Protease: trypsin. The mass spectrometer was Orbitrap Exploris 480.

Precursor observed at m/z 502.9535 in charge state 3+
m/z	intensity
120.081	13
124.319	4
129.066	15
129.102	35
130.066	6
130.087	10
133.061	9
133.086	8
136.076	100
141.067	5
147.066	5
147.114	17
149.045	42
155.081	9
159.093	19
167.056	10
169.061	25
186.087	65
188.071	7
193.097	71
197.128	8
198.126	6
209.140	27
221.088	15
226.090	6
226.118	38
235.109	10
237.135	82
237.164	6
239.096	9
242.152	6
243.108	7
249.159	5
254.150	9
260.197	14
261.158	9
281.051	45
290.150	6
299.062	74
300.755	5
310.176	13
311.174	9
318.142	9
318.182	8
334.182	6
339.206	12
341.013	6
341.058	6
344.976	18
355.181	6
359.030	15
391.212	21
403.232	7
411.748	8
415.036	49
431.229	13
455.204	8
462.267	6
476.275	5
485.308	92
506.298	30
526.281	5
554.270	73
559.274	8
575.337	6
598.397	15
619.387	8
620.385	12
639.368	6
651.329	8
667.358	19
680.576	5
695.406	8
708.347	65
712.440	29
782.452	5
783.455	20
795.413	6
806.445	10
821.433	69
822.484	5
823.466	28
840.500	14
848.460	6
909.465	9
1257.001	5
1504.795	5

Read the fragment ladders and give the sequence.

At charge 3+, a precursor m/z of 502.9535 gives a neutral mass of 1505.839 Da.

With water plus a proton (19.018) as the starting point, the y ladder from the C-terminus reads:
y1 147.114: +128.096 = K
y2 260.197: +113.083 = L/I
y4 485.308: +225.111 = perhaps P + Q (order unknown)
y5 598.397: +113.089 = L/I
y6 712.440: +114.043 = N
y7 840.500: +128.060 = Q
MH+ exceeds the last y ion by 666.35, corresponding to an unresolved gap

b ladder from the N-terminus, baseline proton = 1.007:
b2 237.135: +236.128 = perhaps H + V (order unknown)
b3 334.182: +97.047 = P
b4 391.212: +57.030 = G
b5 554.270: +163.058 = Y
b6 667.358: +113.088 = L/I
b7 795.413: +128.055 = Q
b8 909.465: +114.052 = N

Partial sequence: [236.128 Da]PGYLQNL[225.111 Da]LK. Leu and Ile weigh the same, so both are written L.

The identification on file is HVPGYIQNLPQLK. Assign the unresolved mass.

The gap of 236.128 is HV, calculated 236.127.
The gap of 225.111 is PQ, calculated 225.111.
The peptide's calculated mass is 1505.835 Da.

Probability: 99%
Labelled peaks: 129.102 y1-H2O, 130.087 y1-NH3, 136.076 imm. Y, 147.114 y1, 209.140 a2, 237.135 b2, 254.150 int. VPG, 260.197 y2, 334.182 b3, 339.206 int. LPQ, 391.212 b4, 431.229 int. PGYI, 485.308 y4, 526.281 a5, 554.270 b5, 598.397 y5, 639.368 a6, 667.358 b6, 695.406 y6-NH3, 712.440 y6, 795.413 b7, 823.466 y7-NH3, 840.500 y7, 909.465 b8